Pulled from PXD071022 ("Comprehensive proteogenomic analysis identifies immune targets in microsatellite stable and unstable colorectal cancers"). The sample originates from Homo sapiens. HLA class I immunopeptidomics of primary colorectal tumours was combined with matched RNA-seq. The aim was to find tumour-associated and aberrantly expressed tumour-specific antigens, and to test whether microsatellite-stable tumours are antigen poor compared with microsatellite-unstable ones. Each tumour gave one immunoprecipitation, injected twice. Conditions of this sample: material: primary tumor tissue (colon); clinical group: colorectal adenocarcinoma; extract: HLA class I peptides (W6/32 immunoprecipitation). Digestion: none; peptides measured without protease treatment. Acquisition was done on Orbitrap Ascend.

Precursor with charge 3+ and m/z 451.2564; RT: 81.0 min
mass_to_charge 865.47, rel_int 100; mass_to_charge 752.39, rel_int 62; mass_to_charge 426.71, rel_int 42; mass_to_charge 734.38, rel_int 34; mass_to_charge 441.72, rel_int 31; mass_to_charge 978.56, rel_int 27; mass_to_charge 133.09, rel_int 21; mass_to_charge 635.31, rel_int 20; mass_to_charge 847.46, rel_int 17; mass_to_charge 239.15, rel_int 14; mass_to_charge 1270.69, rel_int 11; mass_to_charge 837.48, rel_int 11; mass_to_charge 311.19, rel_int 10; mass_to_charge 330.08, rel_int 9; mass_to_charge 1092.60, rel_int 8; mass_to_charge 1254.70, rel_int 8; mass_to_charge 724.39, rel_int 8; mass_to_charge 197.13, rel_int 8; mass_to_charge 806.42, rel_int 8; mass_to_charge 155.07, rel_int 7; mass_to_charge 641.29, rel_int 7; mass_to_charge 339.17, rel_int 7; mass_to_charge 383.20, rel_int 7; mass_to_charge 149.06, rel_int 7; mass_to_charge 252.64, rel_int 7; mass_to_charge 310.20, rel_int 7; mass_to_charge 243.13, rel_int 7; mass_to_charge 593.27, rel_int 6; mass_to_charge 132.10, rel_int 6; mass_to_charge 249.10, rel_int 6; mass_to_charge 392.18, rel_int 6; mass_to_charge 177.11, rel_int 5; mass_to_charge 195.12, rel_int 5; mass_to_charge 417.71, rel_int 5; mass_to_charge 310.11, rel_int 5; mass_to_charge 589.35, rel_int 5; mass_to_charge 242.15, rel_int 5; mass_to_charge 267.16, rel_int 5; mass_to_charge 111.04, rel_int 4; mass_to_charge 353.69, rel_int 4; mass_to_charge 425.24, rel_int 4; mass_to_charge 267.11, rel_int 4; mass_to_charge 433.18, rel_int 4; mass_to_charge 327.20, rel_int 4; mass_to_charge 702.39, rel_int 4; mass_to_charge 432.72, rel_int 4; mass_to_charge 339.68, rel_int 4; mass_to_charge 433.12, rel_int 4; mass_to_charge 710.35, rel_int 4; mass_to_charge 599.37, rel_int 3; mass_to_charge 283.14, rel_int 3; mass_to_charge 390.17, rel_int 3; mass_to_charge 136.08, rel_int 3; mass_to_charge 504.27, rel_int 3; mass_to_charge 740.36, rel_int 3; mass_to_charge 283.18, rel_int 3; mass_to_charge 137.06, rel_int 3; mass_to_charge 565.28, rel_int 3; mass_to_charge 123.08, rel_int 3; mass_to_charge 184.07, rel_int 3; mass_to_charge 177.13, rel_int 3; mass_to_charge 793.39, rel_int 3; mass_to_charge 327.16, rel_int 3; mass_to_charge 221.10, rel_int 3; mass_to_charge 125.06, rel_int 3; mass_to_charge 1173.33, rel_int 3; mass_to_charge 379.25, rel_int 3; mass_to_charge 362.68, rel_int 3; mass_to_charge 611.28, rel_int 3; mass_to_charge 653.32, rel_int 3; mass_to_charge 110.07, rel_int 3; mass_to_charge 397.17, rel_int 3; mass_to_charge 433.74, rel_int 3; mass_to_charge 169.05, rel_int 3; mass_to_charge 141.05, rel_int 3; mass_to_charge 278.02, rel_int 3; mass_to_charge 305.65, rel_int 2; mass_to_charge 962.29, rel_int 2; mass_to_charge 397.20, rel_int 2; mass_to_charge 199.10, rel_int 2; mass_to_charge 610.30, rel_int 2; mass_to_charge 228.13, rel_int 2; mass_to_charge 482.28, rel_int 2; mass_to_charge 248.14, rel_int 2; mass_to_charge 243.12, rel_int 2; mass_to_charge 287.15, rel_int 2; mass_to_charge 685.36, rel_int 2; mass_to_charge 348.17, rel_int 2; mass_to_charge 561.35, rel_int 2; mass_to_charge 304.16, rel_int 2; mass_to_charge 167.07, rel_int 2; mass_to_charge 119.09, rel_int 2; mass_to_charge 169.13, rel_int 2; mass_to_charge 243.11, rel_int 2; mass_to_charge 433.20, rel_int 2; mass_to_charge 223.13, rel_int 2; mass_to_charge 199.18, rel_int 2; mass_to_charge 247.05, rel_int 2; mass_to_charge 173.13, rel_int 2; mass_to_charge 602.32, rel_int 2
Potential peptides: {"EHVRMVIINQL": 0.99}
Modified residues: none; Error: +2.3 ppm; From protein: General transcription factor II-I repeat domain-containing protein 1 (GTF2IRD1, Q9UHL9); Position in protein: 868-878; Neutral mass: 1350.747 Da; Order not fixed by the main ion series: E1-H2, V3-M5
Annotated peaks: 110.07 (imm. H), 132.10 (y1+), 228.13 (int IN), 242.15 (y2-H2O+), 243.11 (int NQ), 243.13 (y2-NH3+), 249.10 (b2-H2O+), 252.64 (b4-H2O++), 267.11 (b2+), 327.16 (b5++), 348.17 (b3-H2O+), 504.27 (b4-H2O+), 602.32 (b10-NH3++), 635.31 (b5-H2O+), 653.32 (b5+), 724.39 (a6+), 734.38 (b6-H2O+), 752.39 (b6+), 837.48 (a7+), 847.46 (b7-H2O+), 865.47 (b7+), 978.56 (b8+), 1092.60 (b9+)